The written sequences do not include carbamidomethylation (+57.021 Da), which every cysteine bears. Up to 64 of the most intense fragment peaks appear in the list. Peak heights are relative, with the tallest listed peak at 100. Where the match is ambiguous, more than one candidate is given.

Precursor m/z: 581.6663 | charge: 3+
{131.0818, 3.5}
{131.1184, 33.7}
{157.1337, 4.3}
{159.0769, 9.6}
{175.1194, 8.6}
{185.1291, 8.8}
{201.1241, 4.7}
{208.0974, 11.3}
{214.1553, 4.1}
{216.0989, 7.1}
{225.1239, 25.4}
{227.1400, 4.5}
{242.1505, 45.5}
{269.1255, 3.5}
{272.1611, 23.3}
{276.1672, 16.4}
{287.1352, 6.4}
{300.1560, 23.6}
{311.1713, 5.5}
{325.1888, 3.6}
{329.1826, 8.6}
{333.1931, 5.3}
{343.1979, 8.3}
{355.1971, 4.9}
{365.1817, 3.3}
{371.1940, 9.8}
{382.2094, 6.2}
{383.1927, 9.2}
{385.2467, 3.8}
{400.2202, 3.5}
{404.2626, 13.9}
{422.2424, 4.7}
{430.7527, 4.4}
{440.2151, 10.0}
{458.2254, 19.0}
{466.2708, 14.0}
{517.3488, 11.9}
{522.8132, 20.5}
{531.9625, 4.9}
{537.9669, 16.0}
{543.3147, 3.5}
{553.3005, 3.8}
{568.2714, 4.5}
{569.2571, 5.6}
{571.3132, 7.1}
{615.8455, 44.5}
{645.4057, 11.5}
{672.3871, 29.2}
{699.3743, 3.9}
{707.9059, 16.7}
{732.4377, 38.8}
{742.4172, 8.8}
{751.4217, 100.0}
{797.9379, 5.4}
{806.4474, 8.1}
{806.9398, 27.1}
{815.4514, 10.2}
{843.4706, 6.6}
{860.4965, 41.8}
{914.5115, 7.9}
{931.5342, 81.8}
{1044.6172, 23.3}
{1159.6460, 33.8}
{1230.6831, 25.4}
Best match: IQSALADIAQSQLKTR, 99%
Mods: none
Precursor mass error: +4.8 ppm
Share of listed intensity explained: 84%
Bonds covered: 15 of 15
Protein's organism: Homo sapiens
Residues whose order the peaks leave open: none
What each peak is: 175.1194 y1; 276.1672 y2; 404.2626 y3; 517.3488 y4; 645.4057 y5; 732.4377 y6; 860.4965 y7; 430.7527 y7++; 931.5342 y8; 466.2708 y8++; 1044.6172 y9; 522.8132 y9++; 1159.6460 y10; 1230.6831 y11; 615.8455 y11++; 672.3871 y12++; 707.9059 y13++; 751.4217 y14++; 815.4514 y15++; 242.1505 b2; 329.1826 b3; 400.2202 b4; 699.3743 b7; 843.4706 y7-NH3; 422.2424 y7-NH3++; 914.5115 y8-NH3; 742.4172 y14-H2O++; 806.4474 y15-H2O++; 806.9398 y15-NH3++; 225.1239 b2-NH3; 311.1713 b3-H2O; 382.2094 b4-H2O; 383.1927 b4-NH3; 214.1553 a2; 131.0818 int. SA-CO; 157.1337 int. AL-CO; 159.0769 int. SA; 185.1291 int. AL; 216.0989 int. QS; 269.1255 int. QSA-H2O; 272.1611 int. SAL; 287.1352 int. QSA; 300.1560 int. LAD; 343.1979 int. SALA; 371.1940 int. ALAD

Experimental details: Species sampled: Homo sapiens. The proteins underwent trypsin digestion. These are HCD spectra.